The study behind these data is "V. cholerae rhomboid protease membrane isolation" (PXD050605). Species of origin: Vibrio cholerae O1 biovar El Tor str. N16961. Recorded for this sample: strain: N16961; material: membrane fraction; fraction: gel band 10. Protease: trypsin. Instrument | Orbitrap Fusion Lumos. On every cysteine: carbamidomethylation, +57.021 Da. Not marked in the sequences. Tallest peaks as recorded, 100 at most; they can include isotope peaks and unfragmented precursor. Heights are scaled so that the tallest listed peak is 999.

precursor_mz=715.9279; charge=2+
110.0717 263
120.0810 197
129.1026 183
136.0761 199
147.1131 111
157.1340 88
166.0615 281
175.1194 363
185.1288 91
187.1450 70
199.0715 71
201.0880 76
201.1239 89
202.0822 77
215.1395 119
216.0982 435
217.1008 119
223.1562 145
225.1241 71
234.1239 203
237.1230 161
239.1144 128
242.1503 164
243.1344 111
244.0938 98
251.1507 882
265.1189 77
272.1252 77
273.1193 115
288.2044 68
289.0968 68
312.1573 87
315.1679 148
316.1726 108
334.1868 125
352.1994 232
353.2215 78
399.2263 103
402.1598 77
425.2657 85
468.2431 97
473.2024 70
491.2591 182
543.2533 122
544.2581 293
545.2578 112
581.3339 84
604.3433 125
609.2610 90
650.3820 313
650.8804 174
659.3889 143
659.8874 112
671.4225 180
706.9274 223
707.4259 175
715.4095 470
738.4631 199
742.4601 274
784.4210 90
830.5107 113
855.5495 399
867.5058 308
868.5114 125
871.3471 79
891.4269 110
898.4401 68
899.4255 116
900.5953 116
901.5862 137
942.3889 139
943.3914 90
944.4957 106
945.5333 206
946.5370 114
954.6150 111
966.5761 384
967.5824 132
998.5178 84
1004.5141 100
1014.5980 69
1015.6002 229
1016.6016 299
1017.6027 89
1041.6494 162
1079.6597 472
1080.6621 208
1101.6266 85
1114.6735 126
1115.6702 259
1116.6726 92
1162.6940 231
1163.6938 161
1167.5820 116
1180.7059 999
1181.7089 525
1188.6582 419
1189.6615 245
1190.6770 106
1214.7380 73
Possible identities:
#1 IHTLVESLIHLR - 0.99
Chemical formula: C65H111N19O17
Theoretical neutral mass: 1429.8405 Da
Error: +0.5 ppm
Matched intensity: 40%
Backbone bonds with an ion: 9 of 11
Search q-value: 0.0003
From protein: tRNA modification GTPase MnmE (mnmE, Q9KVY5)
Protein's organism: Vibrio cholerae
Observed mass: 1429.841 Da
Order not shown by the fragments: S7-I9
Fragment assignments: y(1) = 175.1194; y(2) = 288.2044; y(3) = 425.2657; y(6) = 738.4631; y(7) = 867.5058; y(8) = 966.5761; y(9) = 1079.6597; y(10) = 1180.7059; y(11)^2+ = 659.3889; b(2) = 251.1507; b(3) = 352.1994; y(10)-H2O = 1162.6940; y(11)-H2O^2+ = 650.3820; b(3)-H2O = 334.1868; a(2) = 223.1562; precursor-H2O^2+ = 706.9274; Imm-H = 110.0717; y(11)-H2O^2+ M+1 = 650.8804; y(11)^2+ M+1 = 659.8874; precursor-H2O^2+ M+1 = 707.4259; y(7) M+1 = 868.5114; y(8) M+1 = 967.5824; y(9) M+1 = 1080.6621; y(10)-H2O M+1 = 1163.6938; y(10) M+1 = 1181.7089
Looks chimeric with: LQSGVDILIGTTGR (2+, m/z 715.40): b(2) = 242.1503; y(5) = 491.2591; y(6) = 604.3433; y(8) = 830.5107; y(9) = 945.5333; y(11) = 1101.6266; y(12) = 1188.6582